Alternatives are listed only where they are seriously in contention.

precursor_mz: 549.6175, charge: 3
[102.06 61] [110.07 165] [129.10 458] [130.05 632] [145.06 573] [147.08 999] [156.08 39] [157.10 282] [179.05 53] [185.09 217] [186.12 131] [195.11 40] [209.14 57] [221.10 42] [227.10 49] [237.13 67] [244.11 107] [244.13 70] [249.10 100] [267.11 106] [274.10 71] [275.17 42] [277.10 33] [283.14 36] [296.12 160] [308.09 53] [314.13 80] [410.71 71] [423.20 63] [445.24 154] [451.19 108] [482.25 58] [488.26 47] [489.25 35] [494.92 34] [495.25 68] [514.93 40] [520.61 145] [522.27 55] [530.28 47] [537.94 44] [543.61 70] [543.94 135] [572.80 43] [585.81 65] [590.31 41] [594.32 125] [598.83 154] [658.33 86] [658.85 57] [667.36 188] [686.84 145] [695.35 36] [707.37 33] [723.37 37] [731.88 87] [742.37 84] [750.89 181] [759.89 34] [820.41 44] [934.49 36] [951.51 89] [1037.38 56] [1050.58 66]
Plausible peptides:
#1 SPEHVNRPINGNGKQ	confident, 99%
PTMs: none
Elemental formula: C68H111N25O23
Explained intensity: 67%
Observed mass: 1645.831 Da
Peak identities: {"y(1)": 147.08, "y(2)": 275.17, "y(11)++": 598.83, "y(12)++": 667.36, "y(12)+++": 445.24, "y(13)++": 731.88, "y(13)+++": 488.26, "y(14)+++": 520.61, "b(2)": 185.09, "b(3)": 314.13, "b(4)": 451.19, "b(7)": 820.41, "b(7)++": 410.71, "b(10)++": 572.80, "b(12)++": 658.33, "b(13)++": 686.84, "b(14)++": 750.89, "y(1)-NH3": 130.05, "y(11)-NH3++": 590.31, "y(12)-NH3++": 658.85, "y(13)-NH3++": 723.37, "b(3)-H2O": 296.12, "b(14)-NH3++": 742.37, "a(2)": 157.10, "a(4)": 423.20, "p-H2O+++": 543.61, "p-NH3+++": 543.94, "GK internal": 186.12, "HV-CO internal": 209.14, "PE internal": 227.10, "HV internal": 237.13, "EH-H2O internal": 249.10, "EH internal": 267.11, "imm. E": 102.06, "imm. H": 110.07}

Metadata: The specimen is from Mus musculus. Protease digestion: not performed. Acquired with HCD fragmentation.